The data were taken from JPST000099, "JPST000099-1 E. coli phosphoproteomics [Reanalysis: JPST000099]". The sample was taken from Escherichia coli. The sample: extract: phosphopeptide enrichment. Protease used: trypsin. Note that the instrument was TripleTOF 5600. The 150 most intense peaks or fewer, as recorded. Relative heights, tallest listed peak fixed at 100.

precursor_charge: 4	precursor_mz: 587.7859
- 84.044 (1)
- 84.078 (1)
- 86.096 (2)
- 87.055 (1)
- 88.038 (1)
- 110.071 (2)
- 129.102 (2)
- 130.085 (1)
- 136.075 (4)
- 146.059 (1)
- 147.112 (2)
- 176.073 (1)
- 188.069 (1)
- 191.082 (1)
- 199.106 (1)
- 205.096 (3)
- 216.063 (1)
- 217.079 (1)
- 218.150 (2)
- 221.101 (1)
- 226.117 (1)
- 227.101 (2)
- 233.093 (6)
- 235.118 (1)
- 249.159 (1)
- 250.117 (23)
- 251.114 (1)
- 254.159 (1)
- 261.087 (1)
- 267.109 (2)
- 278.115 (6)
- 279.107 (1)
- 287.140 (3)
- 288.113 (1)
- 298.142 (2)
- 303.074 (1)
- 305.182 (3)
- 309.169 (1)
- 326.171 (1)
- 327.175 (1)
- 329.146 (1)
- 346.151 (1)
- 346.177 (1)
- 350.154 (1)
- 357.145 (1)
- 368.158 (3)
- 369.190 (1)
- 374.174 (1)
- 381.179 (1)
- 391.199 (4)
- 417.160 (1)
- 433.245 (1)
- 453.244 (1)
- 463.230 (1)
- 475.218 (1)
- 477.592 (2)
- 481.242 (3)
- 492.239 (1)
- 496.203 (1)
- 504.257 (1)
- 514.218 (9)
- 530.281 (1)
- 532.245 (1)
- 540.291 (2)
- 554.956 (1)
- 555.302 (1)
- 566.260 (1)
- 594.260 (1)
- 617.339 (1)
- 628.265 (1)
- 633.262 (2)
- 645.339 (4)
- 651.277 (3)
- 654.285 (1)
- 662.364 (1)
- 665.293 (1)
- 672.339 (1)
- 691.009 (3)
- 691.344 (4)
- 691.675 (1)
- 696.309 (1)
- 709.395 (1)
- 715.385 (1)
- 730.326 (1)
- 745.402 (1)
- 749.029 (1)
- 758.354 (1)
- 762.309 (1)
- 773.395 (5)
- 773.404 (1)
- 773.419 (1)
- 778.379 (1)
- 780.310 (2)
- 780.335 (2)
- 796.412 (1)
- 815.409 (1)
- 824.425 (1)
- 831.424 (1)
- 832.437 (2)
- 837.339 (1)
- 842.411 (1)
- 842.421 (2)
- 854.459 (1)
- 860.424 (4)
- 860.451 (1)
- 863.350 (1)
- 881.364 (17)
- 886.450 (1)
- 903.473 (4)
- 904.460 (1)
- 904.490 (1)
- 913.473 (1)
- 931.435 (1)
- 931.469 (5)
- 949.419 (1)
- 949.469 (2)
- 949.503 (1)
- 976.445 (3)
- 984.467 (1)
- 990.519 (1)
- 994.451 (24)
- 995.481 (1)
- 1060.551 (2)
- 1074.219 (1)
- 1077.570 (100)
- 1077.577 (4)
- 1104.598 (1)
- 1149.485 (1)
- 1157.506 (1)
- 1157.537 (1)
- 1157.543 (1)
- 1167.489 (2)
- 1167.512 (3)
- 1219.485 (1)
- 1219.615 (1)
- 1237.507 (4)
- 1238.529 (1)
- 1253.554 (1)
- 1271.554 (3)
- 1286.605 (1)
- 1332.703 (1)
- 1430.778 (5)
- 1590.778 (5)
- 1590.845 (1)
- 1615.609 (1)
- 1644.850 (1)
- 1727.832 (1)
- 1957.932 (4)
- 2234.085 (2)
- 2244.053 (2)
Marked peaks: y1 (147.112) | y2 (218.150) | y3 (305.182) | y4 (433.245) | y6 (709.395) | y7 (824.425) | y9 (1077.570) | y14 (1590.778) | y15 (1727.832) | y17 (1957.932) | y18(3+) (691.009) | y19 (2234.085) | b2 (278.115) | b3 (391.199) | b4 (492.239) | b6 (758.354) | b11 (1271.554) | y1-H2O (129.102) | y1-NH3 (130.085) | y9-NH3 (1060.551) | y9-H2O(2+) (530.281) | b2-NH3 (261.087) | b3-NH3 (374.174) | b4-NH3 (475.218) | b11-H2O (1253.554) | a1 (87.055) | a2 (250.117) | int(HP) (235.118) | int(EH) (267.109) | int(PEA) (298.142) | int(TEH) (368.158) | int(DPR) (369.190) | int(EATD) (417.160) | int(LTEH) (481.242) | int(PEATD) (514.218) | int(PRDYL) (645.339) | int(PRDYLQ) (773.395) | imm. E-H2O (84.044) | imm. L/I (86.096) | imm. H (110.071) | imm. Y (136.075) | y18(3+) iso1 (691.344) | y18(3+) iso2 (691.675)
Matches:
1. NYLTEHPEATDPRDYLQSAK (prob. 90%)
Modifications: none
Molecular formula: C102H154N28O36
Theoretical neutral mass: 2347.1081 Da
Precursor error: +2.7 ppm
Backbone bonds with an ion: 13 of 19
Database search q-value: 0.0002
Protein: D-tagatose-1,6-bisphosphate aldolase subunit GatY (gatY, Q8X4R2)
Protein positions: 245-264
Species: Escherichia coli
Observed mass: 2347.114 Da
Residues the ladder does not order: P7-D11, P12-R13, Y15-L16